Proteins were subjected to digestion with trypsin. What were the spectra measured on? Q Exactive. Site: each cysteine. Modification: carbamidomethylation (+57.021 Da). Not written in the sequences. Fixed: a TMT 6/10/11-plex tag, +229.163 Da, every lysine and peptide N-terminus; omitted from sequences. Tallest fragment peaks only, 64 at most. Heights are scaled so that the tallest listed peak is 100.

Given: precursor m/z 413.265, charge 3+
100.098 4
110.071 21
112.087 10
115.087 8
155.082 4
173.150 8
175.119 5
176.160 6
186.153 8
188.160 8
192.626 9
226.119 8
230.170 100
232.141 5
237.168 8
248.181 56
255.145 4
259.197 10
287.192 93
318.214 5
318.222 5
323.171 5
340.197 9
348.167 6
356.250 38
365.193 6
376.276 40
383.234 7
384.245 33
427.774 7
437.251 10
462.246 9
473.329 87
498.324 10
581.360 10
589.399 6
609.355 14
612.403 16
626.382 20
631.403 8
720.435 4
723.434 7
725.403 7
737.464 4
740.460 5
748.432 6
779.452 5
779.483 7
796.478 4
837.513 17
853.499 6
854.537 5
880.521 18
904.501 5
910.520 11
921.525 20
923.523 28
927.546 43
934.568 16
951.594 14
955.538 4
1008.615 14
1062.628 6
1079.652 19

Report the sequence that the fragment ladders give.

The precursor sits at m/z 413.265 with charge 3+, so the neutral mass is 1236.773 Da.

y series, C-terminal end first, starting from the mass of water plus a proton (19.018):
y1 376.276: +357.258 = K(+229.16)
y2 473.329: +97.053 = P
y? 854.537: +381.208 = an unresolved gap
y? 951.594: +97.057 = P
How far from the last y ion to MH+? 286.19 = G with the terminal +229.16

Reading from the N-terminal end, the b series starts at a proton (1.007):
b1 287.192: +286.185 = G with the terminal +229.16
b2 384.245: +97.053 = P
b4 609.355: +225.110 = a gap that could be P + Q
From the last b ion up to MH+ less water: 610.41 = an unresolved gap

Between the cleavages of b 609.355 and y 473.329, by the precursor mass: 156.10 = R

Sequence with mass gaps: GP[225.110 Da]RPK.

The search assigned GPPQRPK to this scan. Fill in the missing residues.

- PQ: calculated 225.111, observed 225.110
Calculated mass 1236.771 Da; observed 1236.773 Da.

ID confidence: high
Explained peaks: 112.09 (Imm-R-NH3), 226.12 (int. PQ), 230.17 (cleaved tag), 237.17 (y2++), 259.20 (a1), 287.19 (b1), 323.17 (int. PPQ), 356.25 (a2), 376.28 (y1), 383.23 (b5++), 384.25 (b2), 427.77 (y5++), 473.33 (y2), 581.36 (a4), 609.36 (b4), 612.40 (y3-NH3), 740.46 (y4-NH3), 748.43 (b5-NH3), 837.51 (y5-NH3), 854.54 (y5), 934.57 (y6-NH3), 951.59 (y6)